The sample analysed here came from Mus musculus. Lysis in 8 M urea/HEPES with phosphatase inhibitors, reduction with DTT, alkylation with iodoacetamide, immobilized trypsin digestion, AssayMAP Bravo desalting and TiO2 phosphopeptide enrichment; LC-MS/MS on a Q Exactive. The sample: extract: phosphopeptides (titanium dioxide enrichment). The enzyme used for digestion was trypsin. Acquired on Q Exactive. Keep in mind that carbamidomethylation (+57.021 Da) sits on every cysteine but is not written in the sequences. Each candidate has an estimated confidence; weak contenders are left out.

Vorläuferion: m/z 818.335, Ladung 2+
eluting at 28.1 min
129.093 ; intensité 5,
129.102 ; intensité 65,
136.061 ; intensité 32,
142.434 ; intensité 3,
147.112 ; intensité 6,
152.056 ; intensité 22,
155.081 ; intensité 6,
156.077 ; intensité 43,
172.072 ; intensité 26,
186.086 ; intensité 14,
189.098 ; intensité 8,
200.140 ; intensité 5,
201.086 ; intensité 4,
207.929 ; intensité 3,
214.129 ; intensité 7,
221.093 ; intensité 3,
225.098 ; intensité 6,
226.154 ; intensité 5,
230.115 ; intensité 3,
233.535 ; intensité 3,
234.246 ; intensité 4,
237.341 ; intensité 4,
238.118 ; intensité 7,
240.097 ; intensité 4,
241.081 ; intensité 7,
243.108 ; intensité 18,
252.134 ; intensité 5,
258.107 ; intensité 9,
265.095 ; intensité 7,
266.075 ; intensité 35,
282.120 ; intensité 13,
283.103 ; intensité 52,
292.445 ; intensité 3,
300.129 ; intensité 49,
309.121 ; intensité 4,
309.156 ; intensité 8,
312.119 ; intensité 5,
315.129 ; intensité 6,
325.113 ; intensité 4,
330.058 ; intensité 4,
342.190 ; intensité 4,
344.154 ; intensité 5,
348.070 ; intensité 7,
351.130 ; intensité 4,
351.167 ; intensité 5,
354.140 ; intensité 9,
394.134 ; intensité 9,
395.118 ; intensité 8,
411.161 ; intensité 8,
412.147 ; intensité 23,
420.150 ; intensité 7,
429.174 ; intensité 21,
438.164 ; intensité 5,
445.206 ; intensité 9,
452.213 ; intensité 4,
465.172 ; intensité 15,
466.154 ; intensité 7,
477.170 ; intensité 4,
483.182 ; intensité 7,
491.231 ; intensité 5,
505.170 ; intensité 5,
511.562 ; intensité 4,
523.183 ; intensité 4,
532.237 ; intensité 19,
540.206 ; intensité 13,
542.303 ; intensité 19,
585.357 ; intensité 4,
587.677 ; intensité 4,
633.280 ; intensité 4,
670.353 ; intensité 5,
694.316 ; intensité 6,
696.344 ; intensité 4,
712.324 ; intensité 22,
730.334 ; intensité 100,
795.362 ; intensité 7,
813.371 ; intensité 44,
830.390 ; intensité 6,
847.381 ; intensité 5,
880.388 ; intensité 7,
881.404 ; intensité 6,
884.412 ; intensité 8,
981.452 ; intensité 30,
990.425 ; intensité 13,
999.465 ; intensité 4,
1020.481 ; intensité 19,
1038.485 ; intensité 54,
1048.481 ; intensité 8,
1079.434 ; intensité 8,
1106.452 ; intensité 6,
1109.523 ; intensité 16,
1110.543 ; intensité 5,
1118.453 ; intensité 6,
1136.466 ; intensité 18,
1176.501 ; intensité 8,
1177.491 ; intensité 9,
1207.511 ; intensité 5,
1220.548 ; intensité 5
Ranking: {"NGQEAGPAT[Phospho]PTSTTSH": "99%"}
Modifications: phosphorylation on T9 | Calculated mass: 1634.6574 Da | Explained intensity: 57% | Neutral mass: 1634.655 Da | Order not shown by the fragments: N1-G2, P7-T9
Peaks accounted for: y1+ at 156.077; y2+ at 243.108; y3+ at 344.154; y4+ at 445.206; y5+ at 532.237; y6+ at 633.280; y7+ at 730.334; y10+ at 1079.434; y11+ at 1136.466; y12+ at 1207.511; b2+ at 172.072; b3+ at 300.129; b4+ at 429.174; y2-H2O+ at 225.098; y7-H2O+ at 712.324; y8-H3PO4+ at 813.371; y9-H3PO4+ at 884.412; y10-H3PO4+ at 981.452; y10-H3PO4++ at 491.231; y11-H3PO4+ at 1038.485; y11-H2O+ at 1118.453; y12-H3PO4+ at 1109.523; b3-H2O+ at 282.120; b3-NH3+ at 283.103; b4-H2O+ at 411.161; b4-NH3+ at 412.147; b5-NH3+ at 483.182; b6-NH3+ at 540.206; int. GP at 155.081; int. GQ at 186.086; int. EA at 201.086; int. QE-CO at 230.115; int. QE-H2O at 240.097; int. QE at 258.107; int. GQE at 315.129